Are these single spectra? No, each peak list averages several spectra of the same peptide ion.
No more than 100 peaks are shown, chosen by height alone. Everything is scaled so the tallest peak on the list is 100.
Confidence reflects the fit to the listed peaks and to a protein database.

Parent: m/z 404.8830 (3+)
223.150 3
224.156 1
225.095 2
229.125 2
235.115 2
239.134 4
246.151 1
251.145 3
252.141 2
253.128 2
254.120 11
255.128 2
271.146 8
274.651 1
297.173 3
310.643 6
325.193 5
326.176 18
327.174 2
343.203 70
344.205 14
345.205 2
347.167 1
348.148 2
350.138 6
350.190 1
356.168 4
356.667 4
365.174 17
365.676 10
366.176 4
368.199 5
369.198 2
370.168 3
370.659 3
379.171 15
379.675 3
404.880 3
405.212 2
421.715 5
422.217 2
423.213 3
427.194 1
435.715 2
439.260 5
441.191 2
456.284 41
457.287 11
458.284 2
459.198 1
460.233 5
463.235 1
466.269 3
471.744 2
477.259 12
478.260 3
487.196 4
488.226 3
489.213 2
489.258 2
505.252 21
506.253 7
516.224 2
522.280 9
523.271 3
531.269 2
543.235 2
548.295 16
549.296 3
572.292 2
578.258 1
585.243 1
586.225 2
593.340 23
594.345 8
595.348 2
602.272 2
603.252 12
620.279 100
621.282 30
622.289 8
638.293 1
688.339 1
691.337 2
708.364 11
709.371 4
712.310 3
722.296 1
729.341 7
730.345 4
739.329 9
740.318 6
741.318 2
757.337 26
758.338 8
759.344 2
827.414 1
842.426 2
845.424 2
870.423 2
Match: NRPHDHLPAR (confidence 99%)
Modified residues: none | Bonds covered: 7 of 9 | Order taken from the database: N1-R2, A9-R10
Labelled peaks: {"246.151": "y2", "343.203": "y3", "456.284": "y4", "593.340": "y5", "297.173": "y5++", "708.364": "y6", "845.424": "y7", "423.213": "y7++", "471.744": "y8++", "271.146": "b2", "368.199": "b3", "505.252": "b4", "253.128": "b4++", "620.279": "b5", "310.643": "b5++", "757.337": "b6", "379.171": "b6++", "870.423": "b7", "435.715": "b7++", "229.125": "y2-NH3", "325.193": "y3-H2O", "326.176": "y3-NH3", "439.260": "y4-NH3", "691.337": "y6-NH3", "827.414": "y7-H2O", "254.120": "b2-NH3", "350.190": "b3-H2O", "488.226": "b4-NH3", "602.272": "b5-H2O", "603.252": "b5-NH3", "739.329": "b6-H2O", "740.318": "b6-NH3", "370.168": "b6-H2O++", "370.659": "b6-NH3++", "427.194": "b7-NH3++", "477.259": "a4", "729.341": "a6", "842.426": "a7", "404.880": "precursor+++", "223.150": "internal HL-CO", "235.115": "internal PH", "251.145": "internal HL", "350.138": "internal PHD", "366.176": "internal DHL", "487.196": "internal PHDH", "255.128": "b2-NH3 M+1", "327.174": "y3-NH3 M+1", "344.205": "y3 M+1", "345.205": "y3 M+2", "369.198": "b3 M+1", "379.675": "b6++ M+1", "405.212": "precursor+++ M+1", "457.287": "y4 M+1", "458.284": "y4 M+2", "478.260": "a4 M+1", "506.253": "b4 M+1", "594.345": "y5 M+1", "595.348": "y5 M+2", "621.282": "b5 M+1", "622.289": "b5 M+2", "709.371": "y6 M+1", "730.345": "a6 M+1", "741.318": "b6-NH3 M+1", "758.338": "b6 M+1", "759.344": "b6 M+2"}

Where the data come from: The sample derives from Zea mays. For these spectra the fragmentation method was CID.